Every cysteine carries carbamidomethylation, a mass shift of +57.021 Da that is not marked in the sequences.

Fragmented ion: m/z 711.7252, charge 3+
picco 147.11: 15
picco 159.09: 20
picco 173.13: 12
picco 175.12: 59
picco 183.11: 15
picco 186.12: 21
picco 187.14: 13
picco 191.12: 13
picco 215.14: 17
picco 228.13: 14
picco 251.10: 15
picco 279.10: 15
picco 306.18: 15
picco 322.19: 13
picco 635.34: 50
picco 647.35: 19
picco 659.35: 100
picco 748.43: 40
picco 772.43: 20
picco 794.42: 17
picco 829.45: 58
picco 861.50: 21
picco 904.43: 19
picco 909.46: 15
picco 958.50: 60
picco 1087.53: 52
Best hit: YK[+14.0157]ITDIIGKEEGLGAENLR - strong, 85%
Theoretical neutral mass: 2132.1477 Da; Intensity explained: 74%; Backbone bonds with an ion: 10 of 18; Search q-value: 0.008; Protein: Acetyl-CoA carboxylase 1 (Acaca, Q5SWU9); Location: 1779-1797; Precursor neutral mass: 2132.154 Da; Order taken from the database: Y1-K2, I3-D5, G8-K9, G14-L18
Explained peaks:
- 175.12: y1
- 659.35: y6
- 772.43: y7
- 829.45: y8
- 958.50: y9
- 1087.53: y10
- 306.18: b2
- 635.34: b5
- 748.43: b6
- 861.50: b7
- 186.12: internal GK
- 187.14: internal IT-28
- 215.14: internal IT
- 228.13: internal NL

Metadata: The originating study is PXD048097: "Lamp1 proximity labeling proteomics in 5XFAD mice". Sample origin: Mus musculus. Proteolysis was carried out with trypsin. MS instrument: Q Exactive | fragmentation: HCD.